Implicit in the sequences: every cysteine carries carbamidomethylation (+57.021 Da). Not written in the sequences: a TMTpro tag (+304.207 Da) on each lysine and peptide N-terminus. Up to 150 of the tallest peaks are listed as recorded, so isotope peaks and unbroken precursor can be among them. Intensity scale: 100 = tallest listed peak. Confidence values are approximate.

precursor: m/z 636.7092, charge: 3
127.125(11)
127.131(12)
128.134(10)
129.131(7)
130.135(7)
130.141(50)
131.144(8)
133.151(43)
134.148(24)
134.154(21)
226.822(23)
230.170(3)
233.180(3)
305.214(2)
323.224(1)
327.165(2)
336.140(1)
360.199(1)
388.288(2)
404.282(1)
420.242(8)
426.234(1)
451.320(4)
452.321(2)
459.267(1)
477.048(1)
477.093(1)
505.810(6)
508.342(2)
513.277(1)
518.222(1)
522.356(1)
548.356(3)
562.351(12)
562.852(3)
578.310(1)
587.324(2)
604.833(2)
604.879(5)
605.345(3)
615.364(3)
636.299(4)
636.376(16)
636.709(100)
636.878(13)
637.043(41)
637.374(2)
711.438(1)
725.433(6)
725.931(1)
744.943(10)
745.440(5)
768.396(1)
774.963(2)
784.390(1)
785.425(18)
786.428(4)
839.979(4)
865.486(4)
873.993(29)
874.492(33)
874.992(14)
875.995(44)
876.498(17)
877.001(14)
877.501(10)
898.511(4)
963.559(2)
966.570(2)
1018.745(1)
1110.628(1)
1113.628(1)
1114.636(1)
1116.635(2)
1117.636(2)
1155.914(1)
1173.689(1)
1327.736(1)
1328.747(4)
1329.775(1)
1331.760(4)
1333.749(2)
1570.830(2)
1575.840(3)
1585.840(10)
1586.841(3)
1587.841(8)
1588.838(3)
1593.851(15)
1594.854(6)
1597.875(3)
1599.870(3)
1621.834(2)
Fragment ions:
360.199	y3
459.267	y4
587.324	y6
785.425	y8
898.511	y9
744.943	y12²⁺
420.242	b1
578.310	b3
505.810	b4²⁺
562.351	b5²⁺
725.433	b9²⁺
774.963	b10²⁺
513.277	y5-NH3
768.396	y8-NH3
636.709	parent³⁺
327.165	int. PTGA
426.234	int. PTGAV
305.214	cleaved tag
127.125	tag reporter
127.131	tag reporter
128.134	tag reporter
129.131	tag reporter
130.135	tag reporter
130.141	tag reporter
131.144	tag reporter
133.151	tag reporter
134.148	tag reporter
134.154	tag reporter
562.852	b5²⁺ iso1
637.043	parent³⁺ iso1
637.374	parent³⁺ iso2
725.931	b9²⁺ iso1
745.440	y12²⁺ iso1
786.428	y8 iso1
Candidates:
1. DGTKLPTGAVQGR | 99%
Elemental formula: C70[13C]14H144N20[15N]4O25 | Calculated mass: 1907.1086 Da | Precursor error: -1.5 ppm | Matched intensity: 55% | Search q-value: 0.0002 | Neutral mass: 1907.106 Da

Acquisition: Enzymatic digestion was performed using trypsin. Mass spectrometer used: Orbitrap Fusion Lumos.